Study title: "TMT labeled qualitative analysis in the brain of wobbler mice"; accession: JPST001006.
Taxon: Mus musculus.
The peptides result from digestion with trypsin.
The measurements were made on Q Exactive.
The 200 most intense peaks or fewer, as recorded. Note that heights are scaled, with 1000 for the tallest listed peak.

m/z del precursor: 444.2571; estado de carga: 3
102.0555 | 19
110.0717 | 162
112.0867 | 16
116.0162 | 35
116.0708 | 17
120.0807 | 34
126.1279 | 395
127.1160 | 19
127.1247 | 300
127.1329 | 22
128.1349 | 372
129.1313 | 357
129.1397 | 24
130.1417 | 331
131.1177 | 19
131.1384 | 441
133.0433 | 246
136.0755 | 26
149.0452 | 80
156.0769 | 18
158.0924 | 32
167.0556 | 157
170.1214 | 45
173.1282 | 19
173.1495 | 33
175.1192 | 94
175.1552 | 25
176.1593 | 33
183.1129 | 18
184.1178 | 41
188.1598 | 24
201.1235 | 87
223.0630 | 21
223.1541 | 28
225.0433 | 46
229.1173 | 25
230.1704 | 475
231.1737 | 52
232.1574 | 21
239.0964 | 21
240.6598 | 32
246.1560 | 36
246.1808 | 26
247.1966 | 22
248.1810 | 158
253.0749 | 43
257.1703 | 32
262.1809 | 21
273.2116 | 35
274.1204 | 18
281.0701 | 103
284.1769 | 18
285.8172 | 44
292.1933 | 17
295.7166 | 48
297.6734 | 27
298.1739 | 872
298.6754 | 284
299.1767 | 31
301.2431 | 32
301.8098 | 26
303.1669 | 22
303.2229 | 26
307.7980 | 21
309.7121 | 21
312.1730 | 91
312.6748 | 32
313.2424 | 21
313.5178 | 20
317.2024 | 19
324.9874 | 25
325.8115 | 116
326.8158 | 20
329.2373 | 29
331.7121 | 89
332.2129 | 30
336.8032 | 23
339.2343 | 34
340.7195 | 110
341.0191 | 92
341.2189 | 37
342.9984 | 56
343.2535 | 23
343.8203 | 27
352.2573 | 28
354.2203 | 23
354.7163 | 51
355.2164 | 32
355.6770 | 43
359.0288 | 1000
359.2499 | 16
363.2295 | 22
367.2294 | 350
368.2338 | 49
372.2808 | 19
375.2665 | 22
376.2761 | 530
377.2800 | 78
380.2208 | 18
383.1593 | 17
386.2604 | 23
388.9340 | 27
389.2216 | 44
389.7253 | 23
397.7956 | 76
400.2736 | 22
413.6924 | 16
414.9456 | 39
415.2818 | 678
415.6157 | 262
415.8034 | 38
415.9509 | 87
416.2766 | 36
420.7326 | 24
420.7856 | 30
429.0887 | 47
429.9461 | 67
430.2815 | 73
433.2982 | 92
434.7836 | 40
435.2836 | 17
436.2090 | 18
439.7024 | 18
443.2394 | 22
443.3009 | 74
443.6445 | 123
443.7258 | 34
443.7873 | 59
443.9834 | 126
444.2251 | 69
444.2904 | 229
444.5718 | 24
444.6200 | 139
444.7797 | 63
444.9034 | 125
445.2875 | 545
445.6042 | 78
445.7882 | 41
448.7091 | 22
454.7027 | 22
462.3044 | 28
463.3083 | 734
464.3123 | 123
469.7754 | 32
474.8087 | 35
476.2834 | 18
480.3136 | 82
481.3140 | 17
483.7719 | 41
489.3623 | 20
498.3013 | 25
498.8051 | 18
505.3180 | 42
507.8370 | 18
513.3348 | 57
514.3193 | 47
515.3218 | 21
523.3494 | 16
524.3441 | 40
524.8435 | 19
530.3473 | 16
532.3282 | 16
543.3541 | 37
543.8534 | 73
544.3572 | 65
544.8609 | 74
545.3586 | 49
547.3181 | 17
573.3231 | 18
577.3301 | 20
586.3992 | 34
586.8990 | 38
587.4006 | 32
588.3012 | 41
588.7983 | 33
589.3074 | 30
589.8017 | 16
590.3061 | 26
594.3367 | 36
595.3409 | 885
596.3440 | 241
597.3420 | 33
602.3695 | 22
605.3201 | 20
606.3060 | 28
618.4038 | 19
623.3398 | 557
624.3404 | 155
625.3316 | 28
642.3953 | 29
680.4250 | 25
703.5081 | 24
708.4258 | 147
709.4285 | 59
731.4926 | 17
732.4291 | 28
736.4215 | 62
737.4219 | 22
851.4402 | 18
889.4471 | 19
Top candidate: [+229.1629]-HLDIC[+57.0215]SK[+229.1629]
Confidence: 99%
Runners-up: none
Calculated monoisotopic mass: 1329.7481 Da
Precursor error: +1.1 ppm
Share of listed intensity explained: 52%
Order not fixed by the main ion series: none
Labelled peaks: 595.3409 b(3), 298.1739 b(3)++, 463.3083 y(2), 623.3398 y(3), 376.2761 y(1), 230.1704 intact tag, 131.1384 tag reporter, 126.1279 tag reporter, 128.1349 tag reporter, 129.1313 tag reporter, 367.2294 b(1), 130.1417 tag reporter, 127.1247 tag reporter, 298.6754 b(3)++ isotope, 133.0433 imm(C(cam)), 596.3440 b(3) isotope, 110.0717 imm(H), 624.3404 y(3) isotope, 708.4258 b(4), 464.3123 y(2) isotope, 312.1730 y(3)++, 201.1235 internal-LD-CO, 480.3136 b(2), 377.2800 y(1) isotope, 736.4215 y(4), 709.4285 b(4) isotope, 231.1737 intact tag isotope, 354.7163 b(4)++, 368.2338 b(1) isotope, 184.1178 b(1)++, 339.2343 a(1), 597.3420 b(3) 2nd isotope, 240.6598 b(2)++, 355.2164 b(4)++ isotope, 312.6748 y(3)++ isotope, 299.1767 b(3)++ 2nd isotope, 223.1541 y(2)-H2O++, 462.3044 b(2)-H2O, 680.4250 a(4), 229.1173 internal-LD, 129.1397 tag reporter, 303.1669 y(3)-H2O++, 737.4219 y(4) isotope, 127.1329 tag reporter, 232.1574 y(2)++, 577.3301 b(3)-H2O, 274.1204 internal-IC[+57.0215], 481.3140 b(2) isotope, 359.2499 y(1)-NH3